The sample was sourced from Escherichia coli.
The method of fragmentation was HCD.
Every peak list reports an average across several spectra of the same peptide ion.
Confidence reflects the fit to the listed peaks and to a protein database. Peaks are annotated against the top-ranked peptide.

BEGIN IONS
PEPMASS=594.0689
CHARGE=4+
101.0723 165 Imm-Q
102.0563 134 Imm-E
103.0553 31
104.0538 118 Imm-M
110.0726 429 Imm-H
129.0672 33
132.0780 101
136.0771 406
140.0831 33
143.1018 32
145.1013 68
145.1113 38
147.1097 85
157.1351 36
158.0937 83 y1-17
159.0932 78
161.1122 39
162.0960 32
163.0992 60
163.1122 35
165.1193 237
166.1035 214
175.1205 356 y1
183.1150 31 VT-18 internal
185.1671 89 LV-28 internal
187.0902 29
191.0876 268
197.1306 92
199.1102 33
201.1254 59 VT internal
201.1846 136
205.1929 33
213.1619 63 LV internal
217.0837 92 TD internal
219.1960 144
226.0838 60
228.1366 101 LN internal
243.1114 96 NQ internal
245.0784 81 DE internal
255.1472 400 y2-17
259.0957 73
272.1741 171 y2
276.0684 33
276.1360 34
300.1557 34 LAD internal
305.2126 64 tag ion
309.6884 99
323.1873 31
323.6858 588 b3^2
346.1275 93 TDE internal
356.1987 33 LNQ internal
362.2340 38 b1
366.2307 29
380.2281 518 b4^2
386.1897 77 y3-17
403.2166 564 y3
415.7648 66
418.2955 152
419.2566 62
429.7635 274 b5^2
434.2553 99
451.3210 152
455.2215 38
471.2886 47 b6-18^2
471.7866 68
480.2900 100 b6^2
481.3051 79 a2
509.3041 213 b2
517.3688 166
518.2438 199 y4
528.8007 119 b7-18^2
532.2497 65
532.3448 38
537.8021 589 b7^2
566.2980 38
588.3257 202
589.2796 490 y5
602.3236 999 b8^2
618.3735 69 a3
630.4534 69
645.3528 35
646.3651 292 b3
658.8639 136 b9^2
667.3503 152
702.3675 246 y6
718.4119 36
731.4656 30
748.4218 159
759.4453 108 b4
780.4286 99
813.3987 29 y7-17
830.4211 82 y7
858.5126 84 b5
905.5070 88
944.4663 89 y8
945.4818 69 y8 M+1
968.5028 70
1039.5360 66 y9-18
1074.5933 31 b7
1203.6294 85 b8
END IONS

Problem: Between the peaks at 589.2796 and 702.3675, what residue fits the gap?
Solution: Subtraction gives 113.0879, which matches the residue mass of leucine or isoleucine (L/I) (113.0841).

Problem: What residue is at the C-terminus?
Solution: Residue: arginine (R).

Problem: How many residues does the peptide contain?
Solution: 18 residues in total.

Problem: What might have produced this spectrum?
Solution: (+304.21)-GFHLVTDEILNQLADMPR
Match confidence: 99%

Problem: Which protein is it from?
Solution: UPF0047 protein YjbQ (yjbQ, P0AF48), residues 15 to 32.

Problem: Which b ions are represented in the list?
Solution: b1, b2, b3, b4, b5, b6, b7, b8 and b9.

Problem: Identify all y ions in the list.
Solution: y1, y2, y3, y4, y5, y6, y7 and y8.

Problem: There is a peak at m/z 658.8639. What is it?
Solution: The peak at m/z 658.8639 comes from b9^2, that is, the first 9 residues (GFHLVTDEI), charge 2+.